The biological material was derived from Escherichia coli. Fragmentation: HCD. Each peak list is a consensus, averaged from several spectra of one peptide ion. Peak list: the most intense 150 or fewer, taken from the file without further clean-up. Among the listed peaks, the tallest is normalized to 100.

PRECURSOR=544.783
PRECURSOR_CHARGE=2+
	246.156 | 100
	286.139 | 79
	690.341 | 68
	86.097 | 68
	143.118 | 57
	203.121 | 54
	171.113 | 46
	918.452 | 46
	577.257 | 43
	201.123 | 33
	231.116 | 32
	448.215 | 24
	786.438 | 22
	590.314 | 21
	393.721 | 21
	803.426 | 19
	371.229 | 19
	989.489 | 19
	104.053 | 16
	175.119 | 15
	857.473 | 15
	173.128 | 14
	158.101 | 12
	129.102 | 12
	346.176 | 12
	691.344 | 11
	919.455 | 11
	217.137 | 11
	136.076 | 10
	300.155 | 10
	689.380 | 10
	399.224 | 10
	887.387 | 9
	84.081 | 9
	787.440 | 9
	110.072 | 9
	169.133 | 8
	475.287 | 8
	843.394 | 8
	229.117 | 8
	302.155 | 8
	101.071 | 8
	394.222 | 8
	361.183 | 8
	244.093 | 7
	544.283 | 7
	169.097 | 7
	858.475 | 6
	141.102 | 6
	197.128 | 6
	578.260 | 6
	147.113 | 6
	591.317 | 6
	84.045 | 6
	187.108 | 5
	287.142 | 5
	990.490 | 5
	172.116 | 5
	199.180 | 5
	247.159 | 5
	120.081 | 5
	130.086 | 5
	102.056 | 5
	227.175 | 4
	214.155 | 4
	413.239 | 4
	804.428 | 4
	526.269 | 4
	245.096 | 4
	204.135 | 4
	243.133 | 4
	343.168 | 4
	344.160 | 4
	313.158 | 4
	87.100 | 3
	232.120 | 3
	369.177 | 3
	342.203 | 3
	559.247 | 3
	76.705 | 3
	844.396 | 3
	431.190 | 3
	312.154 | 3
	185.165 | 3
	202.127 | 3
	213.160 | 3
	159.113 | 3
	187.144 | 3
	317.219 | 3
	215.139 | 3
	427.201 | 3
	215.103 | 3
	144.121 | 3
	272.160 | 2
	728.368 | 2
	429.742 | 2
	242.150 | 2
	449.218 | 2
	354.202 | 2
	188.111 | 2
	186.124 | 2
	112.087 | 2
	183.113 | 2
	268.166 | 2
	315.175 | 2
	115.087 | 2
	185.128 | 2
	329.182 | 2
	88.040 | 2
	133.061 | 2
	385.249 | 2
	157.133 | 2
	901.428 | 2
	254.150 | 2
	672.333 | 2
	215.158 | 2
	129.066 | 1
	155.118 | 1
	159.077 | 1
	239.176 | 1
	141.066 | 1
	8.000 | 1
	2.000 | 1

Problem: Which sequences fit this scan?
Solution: VADILESN(deam)AR
How sure: high

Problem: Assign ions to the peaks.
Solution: y2 246.156; b3 286.139; y6 690.341; L/I immonium 86.097; a2 143.118; b2 171.113; y8 918.452; y5 577.257; internal DI-CO 201.123; y4 448.215; y7 803.426; a4 371.229; y9 989.489; y1 175.119; y6 iso1 691.344; y8 iso1 919.455; internal ADI 300.155; b4 399.224; internal DI 229.117; y3 361.183; y5 iso1 578.260; E-H2O immonium 84.045; b3 iso1 287.142; y9 iso1 990.490; b2 iso1 172.116; internal IL-CO 199.180; y2 iso1 247.159; E immonium 102.056; internal IL 227.175; internal ADIL 413.239; y7 iso1 804.428; internal LE 243.133; y3-H2O 343.168; L/I immonium iso1 87.100; internal DIL 342.203; y5-H2O 559.247; y4-NH3 431.190; internal DI-CO iso1 202.127; internal LE-CO 215.139; a2 iso1 144.121; y4 iso1 449.218; R-NH3 immonium 112.087; D immonium 88.040; y8-NH3 901.428; y6-H2O 672.333

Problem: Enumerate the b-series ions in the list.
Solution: b2, b3 and b4.

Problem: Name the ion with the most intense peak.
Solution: That's y2 at m/z 246.156, in other words the last 2 residues (AR), charge 1+.